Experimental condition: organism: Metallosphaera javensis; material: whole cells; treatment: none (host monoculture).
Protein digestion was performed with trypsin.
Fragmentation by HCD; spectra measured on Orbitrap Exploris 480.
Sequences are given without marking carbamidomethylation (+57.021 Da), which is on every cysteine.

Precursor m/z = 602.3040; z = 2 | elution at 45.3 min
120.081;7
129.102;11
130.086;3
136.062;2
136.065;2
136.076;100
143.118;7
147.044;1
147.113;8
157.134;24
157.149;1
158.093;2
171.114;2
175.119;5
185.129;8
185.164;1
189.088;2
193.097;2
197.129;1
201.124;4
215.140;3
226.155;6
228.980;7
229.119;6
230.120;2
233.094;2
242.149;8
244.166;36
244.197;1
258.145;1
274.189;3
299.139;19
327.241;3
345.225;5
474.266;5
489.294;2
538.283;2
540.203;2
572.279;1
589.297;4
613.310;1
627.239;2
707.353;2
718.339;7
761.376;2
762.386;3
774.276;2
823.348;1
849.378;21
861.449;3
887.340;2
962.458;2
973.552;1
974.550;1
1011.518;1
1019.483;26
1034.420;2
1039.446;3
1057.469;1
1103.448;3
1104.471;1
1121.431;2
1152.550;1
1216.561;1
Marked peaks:
m/z 157.134: a2
m/z 158.093: y1-NH3
m/z 175.119: y1
m/z 185.129: b2
m/z 242.149: b3
m/z 345.225: y3
m/z 474.266: y4
m/z 589.297: y5
m/z 718.339: y6
m/z 849.378: y7
m/z 962.458: y8
m/z 1019.483: y9
Best match: AIGIMEDEGLR
Match confidence: 99%
Modifications: none; Theoretical neutral mass: 1202.5965 Da; Precursor error: -2.6 ppm; Intensity explained: 29%; Backbone bonds with an ion: 8 of 10; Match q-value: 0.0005; Neutral mass: 1202.593 Da; Order taken from the database: A1-I2, G9-L10